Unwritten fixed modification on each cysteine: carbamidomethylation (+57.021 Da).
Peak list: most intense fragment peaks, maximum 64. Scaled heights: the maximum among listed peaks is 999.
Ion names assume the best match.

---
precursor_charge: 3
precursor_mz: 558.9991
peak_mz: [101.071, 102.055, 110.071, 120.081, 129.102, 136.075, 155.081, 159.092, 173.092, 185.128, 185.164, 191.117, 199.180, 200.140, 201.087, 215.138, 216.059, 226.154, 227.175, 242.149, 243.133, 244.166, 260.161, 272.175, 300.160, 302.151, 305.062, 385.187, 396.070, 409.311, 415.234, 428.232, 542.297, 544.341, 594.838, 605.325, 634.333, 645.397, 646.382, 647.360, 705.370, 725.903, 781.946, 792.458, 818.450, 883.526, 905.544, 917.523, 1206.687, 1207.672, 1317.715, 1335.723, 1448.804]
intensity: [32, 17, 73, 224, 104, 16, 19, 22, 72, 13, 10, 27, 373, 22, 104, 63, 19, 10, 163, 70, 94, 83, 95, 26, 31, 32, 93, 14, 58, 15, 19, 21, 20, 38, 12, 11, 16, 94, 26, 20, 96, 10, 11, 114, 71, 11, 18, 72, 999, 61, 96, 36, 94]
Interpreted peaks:
  1206.687 y11
  199.180 a2
  120.081 imm F
  227.175 b2
  792.458 y7
  129.102 y1-H2O
  1317.715 y12-H2O
  1448.804 y13
  645.397 y6
  243.133 int IE
  244.166 y2
  173.092 int TA
  215.138 int IE-CO
  544.341 y5
  1335.723 y12
  302.151 int PGF
  200.140 int AK
  415.234 int PGFL
  155.081 int PG
  905.544 y8
  102.055 imm E
  594.838 y11-H2O++
  883.526 b8
  226.154 y2-H2O
Leading candidate: IIIEPGFLFTTAKPK (confidence 0.99)
Molecular formula: C82H131N17O20
Mass error: -0.1 ppm
Cleavages seen: 8 of 14
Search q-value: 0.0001
Measured neutral mass: 1673.975 Da
Order not fixed by the main ion series: P5-F7, T11-K13, P14-K15

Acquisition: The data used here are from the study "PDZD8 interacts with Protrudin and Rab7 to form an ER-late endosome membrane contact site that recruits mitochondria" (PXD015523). The biological material was derived from Homo sapiens. Sample details: strain: HCT116; material: cells; treatment: DSP crosslinking; extract: immunoprecipitation, on-bead tryptic digest. The digesting enzyme was trypsin. What were the spectra measured on? Q Exactive Plus. These are deconvoluted peaks, so an ion of higher charge, the precursor included, can appear at its 1+ m/z.